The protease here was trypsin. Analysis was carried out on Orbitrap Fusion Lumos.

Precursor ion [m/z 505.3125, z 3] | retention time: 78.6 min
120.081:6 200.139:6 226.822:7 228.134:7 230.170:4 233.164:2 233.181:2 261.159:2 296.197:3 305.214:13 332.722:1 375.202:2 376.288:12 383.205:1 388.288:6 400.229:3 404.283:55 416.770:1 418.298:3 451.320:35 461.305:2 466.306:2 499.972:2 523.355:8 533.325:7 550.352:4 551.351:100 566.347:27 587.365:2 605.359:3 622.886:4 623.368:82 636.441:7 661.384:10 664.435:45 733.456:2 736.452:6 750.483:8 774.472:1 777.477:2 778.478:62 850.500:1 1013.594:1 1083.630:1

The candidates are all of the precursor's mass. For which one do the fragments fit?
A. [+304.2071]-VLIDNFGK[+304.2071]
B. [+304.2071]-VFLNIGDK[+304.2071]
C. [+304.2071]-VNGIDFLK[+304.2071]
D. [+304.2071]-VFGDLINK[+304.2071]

B, peptide [+304.2071]-VFLNIGDK[+304.2071].

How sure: 99%
Ion assignments: F immonium = 120.081, internal-LN-CO = 200.139, internal-LN = 228.134, internal-FL-CO = 233.164, internal-FL = 261.159, cleaved tag = 305.214, internal-FLN = 375.202, a1 = 376.288, b1 = 404.283, y1 = 451.320, a2 = 523.355, b2 = 551.351, y2 = 566.347, y3-H2O = 605.359, y3 = 623.368, a3 = 636.441, b3 = 664.435, y4 = 736.452, a4 = 750.483, b4 = 778.478, y5 = 850.500